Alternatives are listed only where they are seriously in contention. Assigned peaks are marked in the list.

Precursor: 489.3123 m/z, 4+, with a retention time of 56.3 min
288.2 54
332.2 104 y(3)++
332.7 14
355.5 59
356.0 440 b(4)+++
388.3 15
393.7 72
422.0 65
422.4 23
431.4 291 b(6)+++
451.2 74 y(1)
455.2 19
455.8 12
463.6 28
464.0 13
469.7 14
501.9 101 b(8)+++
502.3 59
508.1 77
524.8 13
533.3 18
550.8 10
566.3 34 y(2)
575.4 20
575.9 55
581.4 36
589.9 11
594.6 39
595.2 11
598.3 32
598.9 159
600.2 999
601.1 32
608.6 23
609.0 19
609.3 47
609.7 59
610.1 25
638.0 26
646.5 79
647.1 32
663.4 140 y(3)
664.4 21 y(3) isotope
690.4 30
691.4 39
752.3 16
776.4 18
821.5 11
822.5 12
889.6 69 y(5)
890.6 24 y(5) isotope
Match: [TMTpro]-RK[TMTpro]GDILPDK[TMTpro] [98%]
PTMs: a TMTpro tag on the N-terminus, a TMTpro tag on K2 and a TMTpro tag on K9
Monoisotopic mass: 1953.2193 Da
Bond coverage: 4 of 8
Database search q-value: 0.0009
Neutral mass: 1953.220 Da
Order not shown by the fragments: R1-D4

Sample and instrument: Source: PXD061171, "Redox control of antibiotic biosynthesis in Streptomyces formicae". Sample from Streptomyces formicae. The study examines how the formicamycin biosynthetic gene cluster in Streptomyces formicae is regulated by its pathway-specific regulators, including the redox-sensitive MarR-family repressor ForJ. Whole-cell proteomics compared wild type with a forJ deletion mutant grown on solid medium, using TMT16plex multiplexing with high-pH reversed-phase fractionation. Proteins were cut into peptides with trypsin. Fragment spectra were generated by CID and measured on Orbitrap Eclipse. Fragment m/z values are accurate only to about 0.5.